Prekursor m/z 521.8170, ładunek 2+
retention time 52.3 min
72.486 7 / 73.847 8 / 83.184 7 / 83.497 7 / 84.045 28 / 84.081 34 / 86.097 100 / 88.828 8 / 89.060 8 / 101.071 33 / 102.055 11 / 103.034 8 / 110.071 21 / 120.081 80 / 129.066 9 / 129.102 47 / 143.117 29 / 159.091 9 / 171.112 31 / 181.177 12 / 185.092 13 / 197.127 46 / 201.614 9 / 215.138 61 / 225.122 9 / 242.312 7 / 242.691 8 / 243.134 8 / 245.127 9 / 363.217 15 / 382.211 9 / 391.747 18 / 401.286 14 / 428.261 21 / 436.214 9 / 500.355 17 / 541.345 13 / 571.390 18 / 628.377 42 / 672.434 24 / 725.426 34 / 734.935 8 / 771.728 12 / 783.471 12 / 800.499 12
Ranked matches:
* EIQTAVRLL, 99%
Cleavages seen: 5 of 8; Neutral mass: 1041.619 Da; Peptide ends: one end was not made by the enzyme
Labelled peaks:
84.045 → Imm-E-H2O
86.097 → Imm-L/I
101.071 → Imm-Q
102.055 → a1
215.138 → a2
225.122 → b2-H2O
243.134 → b2
391.747 → y7-H2O^2+
401.286 → y3
428.261 → internal TAVR
500.355 → y4
571.390 → y5
672.434 → y6
783.471 → y7-NH3
800.499 → y7

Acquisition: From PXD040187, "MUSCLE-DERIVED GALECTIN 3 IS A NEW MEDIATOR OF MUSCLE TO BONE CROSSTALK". organism=Mus musculus. The protein sample was treated with trypsin for digestion. The experiment used Q Exactive as its mass spectrometer.